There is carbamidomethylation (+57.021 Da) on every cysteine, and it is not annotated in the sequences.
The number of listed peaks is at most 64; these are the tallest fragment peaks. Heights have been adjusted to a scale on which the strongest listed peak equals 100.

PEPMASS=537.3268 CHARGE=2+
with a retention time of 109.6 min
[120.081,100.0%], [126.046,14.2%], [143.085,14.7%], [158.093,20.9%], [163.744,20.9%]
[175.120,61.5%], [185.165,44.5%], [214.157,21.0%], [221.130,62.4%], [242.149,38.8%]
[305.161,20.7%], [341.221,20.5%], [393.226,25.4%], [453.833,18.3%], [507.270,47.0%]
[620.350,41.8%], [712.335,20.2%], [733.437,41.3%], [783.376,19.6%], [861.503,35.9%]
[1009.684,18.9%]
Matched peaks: y1 175.120; y3 393.226; y4 507.270; y5 620.350; y6 733.437; y7 861.503; b3 341.221; y1-17 158.093; y2-17 305.161; a2 185.165; internal LQ-28 214.157; internal LQ 242.149; F immonium 120.081
First choice: VLQLINAFR
Match confidence: confident, 99%
PTMs: none
Calculated monoisotopic mass: 1072.6393 Da
Intensity explained: 73%
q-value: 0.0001
Protein: 2-oxoglutarate dehydrogenase E1 component (sucA, B4ESQ9)
Protein positions: 91-99
Organism: Proteus mirabilis
Residues whose order the peaks leave open: V1-L2, A7-F8

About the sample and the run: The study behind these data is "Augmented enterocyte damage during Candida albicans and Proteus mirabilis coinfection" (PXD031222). The study covers Candida albicans and Proteus mirabilis HI4320. Experimental condition: strain: HI4320; medium: KBM cell culture medium; treatment: none (unconditioned medium); time: 5 h. Digestion protease: trypsin. The data come from Q Exactive HF.